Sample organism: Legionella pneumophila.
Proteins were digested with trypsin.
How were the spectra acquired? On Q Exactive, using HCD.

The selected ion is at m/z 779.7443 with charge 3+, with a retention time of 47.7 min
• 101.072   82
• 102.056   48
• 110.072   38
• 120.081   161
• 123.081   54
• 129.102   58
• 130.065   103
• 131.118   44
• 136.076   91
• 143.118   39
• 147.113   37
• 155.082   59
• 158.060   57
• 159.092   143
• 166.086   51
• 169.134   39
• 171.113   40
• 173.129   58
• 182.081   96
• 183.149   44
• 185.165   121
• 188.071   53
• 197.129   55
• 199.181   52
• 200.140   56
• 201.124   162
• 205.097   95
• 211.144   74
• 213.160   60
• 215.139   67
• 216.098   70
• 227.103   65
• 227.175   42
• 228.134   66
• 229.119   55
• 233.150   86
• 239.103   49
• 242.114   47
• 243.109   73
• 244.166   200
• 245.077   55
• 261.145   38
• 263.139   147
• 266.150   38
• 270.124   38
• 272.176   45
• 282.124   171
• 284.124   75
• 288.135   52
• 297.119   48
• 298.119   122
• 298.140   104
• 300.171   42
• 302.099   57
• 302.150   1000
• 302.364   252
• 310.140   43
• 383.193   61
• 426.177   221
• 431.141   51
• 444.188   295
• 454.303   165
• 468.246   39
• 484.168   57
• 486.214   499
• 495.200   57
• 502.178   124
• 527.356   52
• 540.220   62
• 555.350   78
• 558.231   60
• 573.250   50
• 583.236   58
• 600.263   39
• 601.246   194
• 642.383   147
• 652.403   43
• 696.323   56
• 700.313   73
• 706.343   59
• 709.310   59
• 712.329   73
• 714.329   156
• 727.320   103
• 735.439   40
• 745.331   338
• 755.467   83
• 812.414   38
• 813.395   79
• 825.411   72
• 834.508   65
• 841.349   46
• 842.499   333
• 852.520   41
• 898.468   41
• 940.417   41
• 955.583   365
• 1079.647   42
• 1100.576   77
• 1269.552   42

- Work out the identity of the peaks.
  101.072 is Q immonium, 102.056 is a1, 129.102 is y1-H2O, 147.113 is y1, 159.092 is W immonium, 244.166 is y2, 284.124 is int PGE, 288.135 is a2, 298.119 is b2-H2O, 383.193 is int PGEV, 426.177 is b3-H2O, 444.188 is b3, 454.303 is y4, 540.220 is b4-H2O, 555.350 is y5, 558.231 is b4, 642.383 is y6, 755.467 is y7, 841.349 is b7, 842.499 is y8, 940.417 is b8, 955.583 is y9, 1269.552 is b11

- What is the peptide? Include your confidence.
  EWQNPGEVTNNILSLSTPLPK
Match confidence: 0.99

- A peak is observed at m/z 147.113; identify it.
  That peak, m/z 147.113, is y1: the last residue (K), charge 1+.